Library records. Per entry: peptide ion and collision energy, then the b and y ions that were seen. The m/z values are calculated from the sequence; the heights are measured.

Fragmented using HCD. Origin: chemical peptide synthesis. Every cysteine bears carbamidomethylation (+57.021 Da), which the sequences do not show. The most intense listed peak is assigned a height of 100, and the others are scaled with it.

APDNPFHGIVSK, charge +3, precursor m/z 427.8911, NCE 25
147.113 10 y1
169.097 14 b2
234.145 19 y2
320.692 14 y6++
333.213 10 y3
398.167 5 b4
442.753 52 y8++
499.775 33 y9++
503.319 38 y5
557.288 100 y10++
605.814 95 y11++
640.378 24 y6
884.499 19 y8

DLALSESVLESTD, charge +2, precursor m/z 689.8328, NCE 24
134.045 7 y1
229.118 55 b2
235.092 57 y2
300.155 100 b3
322.124 47 y3
413.239 37 b4
451.167 22 y4
500.271 15 b5
564.251 32 y5
629.314 11 b6
663.320 6 y6
716.346 9 b7
750.352 8 y7
815.415 23 b8
879.394 4 y8
928.499 20 b9
966.426 14 y9
1057.541 12 b10
1079.510 6 y10
1144.573 4 b11
1150.547 2 y11

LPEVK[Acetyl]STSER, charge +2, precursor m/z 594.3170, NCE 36
175.119 20 y1
211.144 18 b2
304.162 3 y2
340.187 19 b3
375.193 5 y6++
391.194 8 y3
399.224 2 b7++
424.727 5 y7++
439.255 3 b4
492.241 16 y4
537.775 100 y9++
579.273 81 y5
609.361 1 b5
749.379 91 y6
848.447 98 y7
977.490 89 y8
1074.543 29 y9

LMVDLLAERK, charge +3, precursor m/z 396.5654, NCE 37
147.113 6 y1
152.111 1 y2++
245.132 16 b2
252.150 2 y4++
303.214 22 y2
308.692 4 y5++
344.200 1 b3
365.235 3 y6++
422.748 3 y7++
432.257 17 y3
459.227 6 b4
472.282 1 y8++
503.294 100 y4
616.378 66 y5
729.462 40 y6
844.489 55 y7
943.557 7 y8

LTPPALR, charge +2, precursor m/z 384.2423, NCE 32
175.119 15 y1
215.139 11 b2
228.650 33 y4++
277.176 59 y5++
288.203 4 y2
359.240 10 y3
456.293 100 y4
553.346 78 y5
654.393 3 y6

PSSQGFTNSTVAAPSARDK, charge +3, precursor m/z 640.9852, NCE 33
185.092 7 b2
272.124 2 b3
337.185 27 y6++
372.704 8 y7++
400.183 8 b4
408.222 4 y8++
457.204 3 b5
457.756 2 y9++
489.278 3 y4
551.796 1 y11++
576.310 9 y5
604.273 15 b6
659.341 2 y13++
673.363 100 y6
705.320 5 b7
744.400 36 y7
761.386 5 y15++
815.437 68 y8
819.363 8 b8
825.416 2 y16++
868.932 5 y17++
906.395 3 b9
912.448 5 y18++
914.505 19 y9
1007.443 9 b10
1015.553 6 y10
1102.585 3 y11
1106.511 2 b11
1177.548 1 b12
1216.628 2 y12
1317.676 1 y13

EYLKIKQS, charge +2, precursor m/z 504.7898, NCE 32
106.050 19 y1
234.108 51 y2
293.113 66 b2
302.195 8 y5++
358.737 25 y6++
362.203 65 y3
440.269 20 y7++
452.269 36 b7++
475.287 47 y4
603.382 100 y5
647.376 22 b5
716.466 89 y6
775.471 13 b6
879.530 9 y7

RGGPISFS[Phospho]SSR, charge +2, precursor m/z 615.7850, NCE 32
175.119 100 y1
214.130 14 b2
262.151 15 y2
271.151 11 b3
349.183 99 y3
481.288 87 b5
516.181 8 y4
568.320 70 b6
715.389 32 b7
1017.440 11 y9

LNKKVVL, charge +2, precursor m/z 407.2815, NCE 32
132.102 100 y1
228.134 34 b2
231.170 41 y2
292.200 7 b5++
341.734 25 b6++
350.739 79 y6++
356.229 14 b3
458.334 51 y4
484.324 24 b4
583.393 67 b5
586.429 76 y5
682.461 52 b6
700.472 54 y6

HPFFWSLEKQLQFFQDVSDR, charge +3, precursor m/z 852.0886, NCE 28
175.119 29 y1
235.119 100 b2
377.178 19 y3
476.246 29 y4
591.273 24 y5
650.827 10 b10++
707.369 10 b11++
715.335 10 b5
719.332 29 y6
755.886 14 y12++
771.399 10 b12++
820.407 14 y13++
866.400 52 y7
915.451 10 b7
920.465 19 y15++
1013.469 76 y8
1044.494 19 b8
1087.039 24 y17++
1141.527 33 y9
1160.573 71 y18++
1172.589 10 b9
1209.100 38 y19++
1254.611 24 y10
1382.670 14 y11

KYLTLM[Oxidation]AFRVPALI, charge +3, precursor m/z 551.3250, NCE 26
132.102 34 y1
245.186 10 y2
383.712 2 b6++
405.250 2 b3
413.276 2 y4
570.815 4 b9++
619.381 4 b5
620.350 12 b10++
668.876 3 b11++
704.394 100 b12++
760.937 100 b13++
886.551 3 y8